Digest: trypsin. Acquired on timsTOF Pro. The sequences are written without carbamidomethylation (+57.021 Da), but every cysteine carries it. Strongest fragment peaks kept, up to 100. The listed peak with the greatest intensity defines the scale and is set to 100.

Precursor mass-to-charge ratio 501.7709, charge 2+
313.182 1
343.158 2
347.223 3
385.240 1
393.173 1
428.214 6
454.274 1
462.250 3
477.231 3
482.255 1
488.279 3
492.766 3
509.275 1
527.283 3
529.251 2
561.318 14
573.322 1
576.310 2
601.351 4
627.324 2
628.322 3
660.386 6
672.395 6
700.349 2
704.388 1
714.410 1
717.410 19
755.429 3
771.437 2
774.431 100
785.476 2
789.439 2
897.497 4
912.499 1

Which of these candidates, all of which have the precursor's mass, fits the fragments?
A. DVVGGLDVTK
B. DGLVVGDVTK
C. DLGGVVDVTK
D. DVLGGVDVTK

It is C, DLGGVVDVTK. Per candidate, the matched b and y ions number 3 for A, 3 for B, 7 for C and 3 for D.

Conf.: 0.99
Fragment matches:
347.223  y3 +VTK
462.250  y4 +D
561.318  y5 +V
660.386  y6 +V
717.410  y7 +G
774.431  y8 +G
343.158  b4
492.766  p-18(2+)
313.182  int. GGVV